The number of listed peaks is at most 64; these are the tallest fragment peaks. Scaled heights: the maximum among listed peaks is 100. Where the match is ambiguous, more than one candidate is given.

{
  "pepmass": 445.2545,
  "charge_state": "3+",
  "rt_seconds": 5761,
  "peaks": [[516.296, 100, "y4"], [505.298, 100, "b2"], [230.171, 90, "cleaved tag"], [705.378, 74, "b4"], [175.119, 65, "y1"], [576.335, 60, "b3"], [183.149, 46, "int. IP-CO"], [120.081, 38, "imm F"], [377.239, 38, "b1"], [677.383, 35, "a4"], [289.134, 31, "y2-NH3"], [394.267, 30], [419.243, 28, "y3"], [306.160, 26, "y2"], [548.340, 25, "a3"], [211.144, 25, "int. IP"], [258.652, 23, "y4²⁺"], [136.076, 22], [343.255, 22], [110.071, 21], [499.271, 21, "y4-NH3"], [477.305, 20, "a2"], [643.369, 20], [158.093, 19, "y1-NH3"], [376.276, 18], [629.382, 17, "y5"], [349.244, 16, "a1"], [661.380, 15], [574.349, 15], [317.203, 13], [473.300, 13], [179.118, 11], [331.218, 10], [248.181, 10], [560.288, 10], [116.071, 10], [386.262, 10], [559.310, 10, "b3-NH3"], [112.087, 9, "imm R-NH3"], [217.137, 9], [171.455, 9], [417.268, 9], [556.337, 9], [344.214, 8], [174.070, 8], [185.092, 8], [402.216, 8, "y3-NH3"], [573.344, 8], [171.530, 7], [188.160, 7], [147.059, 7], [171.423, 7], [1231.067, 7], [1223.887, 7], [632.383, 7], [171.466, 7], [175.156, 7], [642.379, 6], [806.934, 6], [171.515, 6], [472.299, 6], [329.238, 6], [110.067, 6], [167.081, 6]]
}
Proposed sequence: [TMT6plex]-FQAEIPLMR
Reliability: 99%
Calculated mass: 1332.7427 Da
Bonds covered: 8 of 8
From protein: Mitotic deacetylase-associated SANT domain protein (MIDEAS, Q6PJG2)
Taxon: Homo sapiens
Precursor neutral mass: 1332.742 Da
Stretches of unproven order: none

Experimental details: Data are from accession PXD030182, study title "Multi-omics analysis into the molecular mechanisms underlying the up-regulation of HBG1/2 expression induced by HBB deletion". Sample species: Homo sapiens. Sample conditions: strain: HUDEP2; material: cells; mixed conditions: wild type and HBB knockout. Proteins were proteolysed with trypsin. Instrument = LTQ Orbitrap; fragmentation = HCD.